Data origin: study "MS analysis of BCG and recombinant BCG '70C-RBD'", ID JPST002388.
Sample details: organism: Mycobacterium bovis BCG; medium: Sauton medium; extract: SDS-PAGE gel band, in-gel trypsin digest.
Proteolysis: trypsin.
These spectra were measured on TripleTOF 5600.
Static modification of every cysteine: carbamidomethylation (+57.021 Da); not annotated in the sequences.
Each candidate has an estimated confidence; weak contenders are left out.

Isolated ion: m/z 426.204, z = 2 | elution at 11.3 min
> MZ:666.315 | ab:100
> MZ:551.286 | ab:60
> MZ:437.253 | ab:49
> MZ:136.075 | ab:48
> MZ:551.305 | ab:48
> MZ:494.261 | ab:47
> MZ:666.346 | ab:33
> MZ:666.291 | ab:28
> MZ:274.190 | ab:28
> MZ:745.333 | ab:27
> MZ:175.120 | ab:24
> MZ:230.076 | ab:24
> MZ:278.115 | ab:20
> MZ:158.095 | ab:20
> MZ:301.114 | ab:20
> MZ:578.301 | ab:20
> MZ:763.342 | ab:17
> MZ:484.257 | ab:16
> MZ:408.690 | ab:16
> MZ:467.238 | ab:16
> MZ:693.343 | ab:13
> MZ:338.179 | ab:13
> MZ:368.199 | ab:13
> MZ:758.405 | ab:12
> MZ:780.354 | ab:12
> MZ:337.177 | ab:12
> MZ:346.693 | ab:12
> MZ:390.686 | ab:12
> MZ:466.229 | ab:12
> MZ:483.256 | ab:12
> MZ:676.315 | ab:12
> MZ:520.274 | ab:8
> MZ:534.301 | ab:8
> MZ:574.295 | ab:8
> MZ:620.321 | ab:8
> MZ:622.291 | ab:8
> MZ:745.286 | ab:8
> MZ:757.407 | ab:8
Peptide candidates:
1) ANDGGYVR (99%)
PTMs: none
Chemical formula: C35H54N12O13
Theoretical neutral mass: 850.3933 Da
Matched intensity: 51%
Observed mass: 850.393 Da
Stretches of unproven order: none
Ion assignments:
175.12  y1
274.19  y2
437.25  y3
551.29  y5
666.32  y6
780.35  y7
390.69  y7^2
301.11  b3
763.34  y7-NH3
158.10  a2
230.08  internal-ND
278.12  internal-GGY
136.08  imm. Y